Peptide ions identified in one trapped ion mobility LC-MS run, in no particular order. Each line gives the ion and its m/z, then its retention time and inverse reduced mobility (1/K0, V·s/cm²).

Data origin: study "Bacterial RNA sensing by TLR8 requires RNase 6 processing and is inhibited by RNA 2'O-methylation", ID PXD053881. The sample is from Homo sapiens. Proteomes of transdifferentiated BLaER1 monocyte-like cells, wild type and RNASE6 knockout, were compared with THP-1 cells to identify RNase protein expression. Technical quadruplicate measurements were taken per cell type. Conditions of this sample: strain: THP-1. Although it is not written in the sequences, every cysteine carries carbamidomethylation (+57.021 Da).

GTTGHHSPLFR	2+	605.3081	7.7	0.918
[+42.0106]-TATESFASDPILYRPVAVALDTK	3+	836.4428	83.6	0.957
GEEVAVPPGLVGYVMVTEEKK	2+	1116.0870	78.4	1.397
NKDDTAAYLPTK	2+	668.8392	19.5	0.943
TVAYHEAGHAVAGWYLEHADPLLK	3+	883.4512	67.4	1.107
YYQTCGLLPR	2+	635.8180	45.8	0.942
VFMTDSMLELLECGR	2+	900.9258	89.3	1.105
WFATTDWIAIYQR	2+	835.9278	86.1	1.064
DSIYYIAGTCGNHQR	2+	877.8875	34.3	1.131
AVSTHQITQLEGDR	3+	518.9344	27.7	0.787
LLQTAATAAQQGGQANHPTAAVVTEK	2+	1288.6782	36.2	1.472
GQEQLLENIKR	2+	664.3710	32.2	0.971
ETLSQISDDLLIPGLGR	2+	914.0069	87.2	1.120
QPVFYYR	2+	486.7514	35.5	0.861
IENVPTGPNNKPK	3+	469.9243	10.6	0.807
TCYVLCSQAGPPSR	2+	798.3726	44.7	0.996
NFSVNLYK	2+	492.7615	45.8	0.845
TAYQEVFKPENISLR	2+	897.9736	60.6	1.138
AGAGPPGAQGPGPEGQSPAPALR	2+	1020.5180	36.7	1.159
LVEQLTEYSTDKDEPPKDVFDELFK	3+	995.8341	82.8	1.031
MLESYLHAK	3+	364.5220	27.7	0.727
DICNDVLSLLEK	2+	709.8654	89.5	0.985
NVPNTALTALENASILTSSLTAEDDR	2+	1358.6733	90.9	1.411
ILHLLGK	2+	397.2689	30.9	0.774
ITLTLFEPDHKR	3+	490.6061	50.6	0.759
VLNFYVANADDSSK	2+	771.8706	53.5	1.020
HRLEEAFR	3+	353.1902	9.9	0.721
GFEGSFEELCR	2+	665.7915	56.8	0.940
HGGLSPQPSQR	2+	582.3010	6.5	0.872
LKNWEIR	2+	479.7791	19.8	0.832
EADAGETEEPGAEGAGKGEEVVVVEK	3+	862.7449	35.1	1.002
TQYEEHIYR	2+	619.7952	14.2	0.914
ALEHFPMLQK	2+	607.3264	44.7	0.908
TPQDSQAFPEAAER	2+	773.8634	27.3	1.000
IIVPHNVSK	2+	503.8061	14.6	0.866
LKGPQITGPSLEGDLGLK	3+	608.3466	66.1	0.826
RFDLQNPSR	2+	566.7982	18.7	0.868
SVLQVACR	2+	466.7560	23.2	0.808
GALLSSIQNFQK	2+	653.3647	62.0	0.993
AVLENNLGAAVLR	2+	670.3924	60.5	0.963
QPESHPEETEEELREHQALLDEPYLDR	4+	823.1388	57.8	0.959
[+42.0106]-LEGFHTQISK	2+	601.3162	38.0	0.937
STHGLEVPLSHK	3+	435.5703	17.7	0.732
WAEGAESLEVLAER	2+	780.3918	70.0	1.021
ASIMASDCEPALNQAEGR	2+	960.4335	44.8	1.112
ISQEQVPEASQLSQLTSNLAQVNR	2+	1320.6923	79.8	1.344
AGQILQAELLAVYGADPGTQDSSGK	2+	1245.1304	82.3	1.312
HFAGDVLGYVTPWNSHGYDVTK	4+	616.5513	73.1	0.927
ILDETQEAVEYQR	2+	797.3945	39.7	1.026